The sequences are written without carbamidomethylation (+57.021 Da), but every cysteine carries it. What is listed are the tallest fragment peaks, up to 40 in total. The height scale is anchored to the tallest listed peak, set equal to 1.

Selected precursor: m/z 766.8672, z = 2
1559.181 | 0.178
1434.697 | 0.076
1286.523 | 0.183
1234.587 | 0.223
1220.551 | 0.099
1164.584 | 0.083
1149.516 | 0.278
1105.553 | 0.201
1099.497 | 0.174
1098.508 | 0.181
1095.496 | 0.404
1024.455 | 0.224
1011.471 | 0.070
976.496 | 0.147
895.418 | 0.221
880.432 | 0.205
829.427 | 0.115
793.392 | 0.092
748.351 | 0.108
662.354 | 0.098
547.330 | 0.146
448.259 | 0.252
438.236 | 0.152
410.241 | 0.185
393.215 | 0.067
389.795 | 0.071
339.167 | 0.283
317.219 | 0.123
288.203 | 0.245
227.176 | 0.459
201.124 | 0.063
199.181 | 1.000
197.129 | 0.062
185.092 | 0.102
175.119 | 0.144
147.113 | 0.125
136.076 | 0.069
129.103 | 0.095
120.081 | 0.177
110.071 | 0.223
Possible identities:
* [-17.0265]-QLNVAEFTEDDIR | almost certain, 99%
Modifications: cyclisation to pyroglutamate on the N-terminus
Chemical formula: C66H101N17O25
Monoisotopic mass: 1531.7155 Da
Precursor error: +2.9 ppm
Bond coverage: 7 of 12
Protein: Formate acetyltransferase (pflB, A0AAE6IX37)
Position in protein: 198-210
Measured neutral mass: 1531.720 Da
Order not fixed by the main ion series: Q1-N3, T8-D11
Ions assigned: y1+ +R 175.119, y2+ +I 288.203, y6+ 748.351, y7+ +F 895.418, y8+ +E 1024.455, y9+ +A 1095.496, b3+ +[-17.0265]-QLN 339.167, b4+ +V 438.236, a2+ 197.129, a4+ 410.241, immonium F 120.081

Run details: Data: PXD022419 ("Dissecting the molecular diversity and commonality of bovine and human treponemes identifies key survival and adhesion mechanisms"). Sample details: organism: Treponema phagedenis; material: cell pellet. Proteins were subjected to digestion with trypsin. The peptides were measured on Q Exactive.